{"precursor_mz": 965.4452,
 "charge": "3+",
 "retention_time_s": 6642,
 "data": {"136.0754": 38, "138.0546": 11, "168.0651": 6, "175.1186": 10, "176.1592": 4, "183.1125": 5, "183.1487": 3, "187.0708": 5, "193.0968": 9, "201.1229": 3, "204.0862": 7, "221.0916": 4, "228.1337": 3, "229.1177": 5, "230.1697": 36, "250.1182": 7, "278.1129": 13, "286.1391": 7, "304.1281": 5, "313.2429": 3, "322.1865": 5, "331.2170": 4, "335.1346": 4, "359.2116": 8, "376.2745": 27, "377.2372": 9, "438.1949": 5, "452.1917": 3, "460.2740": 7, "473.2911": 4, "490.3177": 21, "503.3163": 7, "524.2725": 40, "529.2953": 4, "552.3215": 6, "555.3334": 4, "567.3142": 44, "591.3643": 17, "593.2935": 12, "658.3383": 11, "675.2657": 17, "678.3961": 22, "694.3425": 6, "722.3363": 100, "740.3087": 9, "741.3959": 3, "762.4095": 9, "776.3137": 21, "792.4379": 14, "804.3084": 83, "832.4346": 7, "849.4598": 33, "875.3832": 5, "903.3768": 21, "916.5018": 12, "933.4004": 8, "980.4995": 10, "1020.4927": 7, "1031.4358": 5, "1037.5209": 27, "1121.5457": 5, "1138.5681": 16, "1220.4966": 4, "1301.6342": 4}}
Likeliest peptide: [+229.1629]-FM[+15.9949]C[+47.9847]EVQVEGYNYTGMGNSTNK[+229.1629]
Match confidence: 90%
Could also be: none
Calculated monoisotopic mass: 2893.2974 Da
Matched intensity: 65%
Bonds covered: 16 of 20
From protein: ATP-dependent RNA helicase A (DHX9, Q08211)
Location: 34-54
Neutral mass: 2893.314 Da
Residues whose order the peaks leave open: V7-N11
Peak identities: y1 at 376.2745; y2 at 490.3177; y3 at 591.3643; y4 at 678.3961; y5 at 792.4379; y6 at 849.4598; y7 at 980.4995; y8 at 1037.5209; y9 at 1138.5681; y10 at 1301.6342; b1 at 377.2372; b2 at 524.2725; b3 at 675.2657; b4 at 804.3084; b5 at 903.3768; b6 at 1031.4358; y2-17 at 473.2911; y6-17 at 832.4346; y8-17 at 1020.4927; y9-17 at 1121.5457; b2-64 at 460.2740; b4-64 at 740.3087; a4 at 776.3137; a5 at 875.3832; internal EG at 187.0708; internal GY-28 at 193.0968; internal EV-28 at 201.1229; internal GY at 221.0916; internal VQ at 228.1337; internal EV at 229.1177; internal YN-28 at 250.1182; internal YN at 278.1129; internal VEG at 286.1391; internal GYN at 335.1346; immonium Y at 136.0754; intact tag at 230.1697

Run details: Organism: Homo sapiens. The sample: material: cells; medium: IMDM with GlutaMAX and 10% fetal bovine serum; extract: pSer/pThr phosphopeptides (Ti4+-IMAC). The protease used was trypsin. For these measurements the instrument was Q Exactive Plus and fragmentation was done by HCD.